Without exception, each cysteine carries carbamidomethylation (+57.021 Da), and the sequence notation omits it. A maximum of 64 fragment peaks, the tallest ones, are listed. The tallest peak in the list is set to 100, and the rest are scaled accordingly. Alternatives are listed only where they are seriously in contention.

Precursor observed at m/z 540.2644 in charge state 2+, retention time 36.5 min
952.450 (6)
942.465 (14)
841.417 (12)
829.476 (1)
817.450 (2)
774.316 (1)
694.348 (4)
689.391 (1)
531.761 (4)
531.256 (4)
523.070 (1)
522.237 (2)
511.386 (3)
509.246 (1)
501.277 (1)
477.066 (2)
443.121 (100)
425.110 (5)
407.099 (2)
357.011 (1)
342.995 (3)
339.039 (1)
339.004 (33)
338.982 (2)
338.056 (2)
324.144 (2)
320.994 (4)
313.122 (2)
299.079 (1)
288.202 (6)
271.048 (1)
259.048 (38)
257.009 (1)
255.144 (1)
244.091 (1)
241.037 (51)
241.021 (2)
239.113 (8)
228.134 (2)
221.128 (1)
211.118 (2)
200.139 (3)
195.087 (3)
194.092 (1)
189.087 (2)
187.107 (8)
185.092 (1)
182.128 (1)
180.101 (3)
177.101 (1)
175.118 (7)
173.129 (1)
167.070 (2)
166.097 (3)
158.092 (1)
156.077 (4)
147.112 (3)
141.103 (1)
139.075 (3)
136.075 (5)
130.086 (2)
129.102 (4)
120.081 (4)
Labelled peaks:
175.118  y1+ +R
288.202  y2+ +L
694.348  y5+ +YNE
841.417  y6+ +F
942.465  y7+ +T
239.113  b2+ +HT
158.092  y1-NH3+
774.316  b6-H2O+
211.118  a2+
531.256  precursor-H2O++
120.081  imm F
136.075  imm Y
531.761  precursor-H2O++ isotope
Suggested sequence: HTFYNELR [99%]
Formula: C49H70N14O14 | Theoretical neutral mass: 1078.5196 Da | Mass error: -4.9 ppm | Explained intensity: 18% | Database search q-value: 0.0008 | Peptide ends: one end was not made by the enzyme | Order not fixed by the main ion series: Y4-E6

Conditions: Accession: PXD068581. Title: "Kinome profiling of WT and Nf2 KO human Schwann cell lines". In terms of species, the sample is from Homo sapiens. Conditions of this sample: strain: hTERT ipn02.3 2lambda Schwann cell line; material: cultured Schwann cells; genotype: NF2 knockout; clone: NF2 knockout clone 3; medium: DMEM with 10% fetal bovine serum; extract: multiplexed kinase inhibitor bead (MIB) enrichment. Proteolysis: trypsin. Which instrument and fragmentation? Q Exactive HF and HCD.